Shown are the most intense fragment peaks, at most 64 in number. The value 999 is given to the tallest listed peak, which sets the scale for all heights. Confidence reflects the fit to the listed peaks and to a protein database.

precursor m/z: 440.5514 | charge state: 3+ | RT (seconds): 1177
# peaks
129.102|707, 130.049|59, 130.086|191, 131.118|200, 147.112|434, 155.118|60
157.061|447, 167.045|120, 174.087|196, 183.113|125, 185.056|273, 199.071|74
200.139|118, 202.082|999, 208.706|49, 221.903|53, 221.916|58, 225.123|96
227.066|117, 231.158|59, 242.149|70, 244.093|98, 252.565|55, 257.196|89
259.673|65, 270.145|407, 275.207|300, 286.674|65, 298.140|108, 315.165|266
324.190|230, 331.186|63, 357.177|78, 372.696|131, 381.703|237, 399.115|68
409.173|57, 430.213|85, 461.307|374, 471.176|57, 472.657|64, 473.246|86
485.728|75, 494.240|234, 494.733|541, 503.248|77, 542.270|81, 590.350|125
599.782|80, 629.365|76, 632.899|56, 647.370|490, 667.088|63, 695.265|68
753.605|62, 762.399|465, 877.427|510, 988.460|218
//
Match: SNLQDN[Deamidated]GESVKK, secure
Formula: C53H90N16O23 | Monoisotopic mass: 1318.6365 Da | Backbone bonds with an ion: 9 of 11 | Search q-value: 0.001 | Measured neutral mass: 1318.632 Da | Residues whose order the peaks leave open: S1-N2, S9-V10
Ions assigned: {"129.102": "y1-H2O", "130.086": "y1-NH3", "147.112": "y1", "174.087": "a2", "185.056": "b2-NH3", "202.082": "b2", "231.158": "y4++", "242.149": "int LQ", "244.093": "int QD", "257.196": "y2-H2O", "275.207": "y2", "286.674": "y5-H2O++", "298.140": "b3-NH3", "315.165": "b3", "324.190": "y6++", "357.177": "int LQD", "372.696": "y7-H2O++", "381.703": "y7++", "430.213": "y8-H2O++", "461.307": "y4", "494.240": "y9-H2O++", "494.733": "y9-NH3++", "503.248": "y9++", "590.350": "y5", "629.365": "y6-H2O", "647.370": "y6", "762.399": "y7", "877.427": "y8", "988.460": "y9-NH3"}

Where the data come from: Derived from Marchantia polymorpha. The digest was prepared with trypsin. Instrument: Orbitrap Exploris 480, HCD.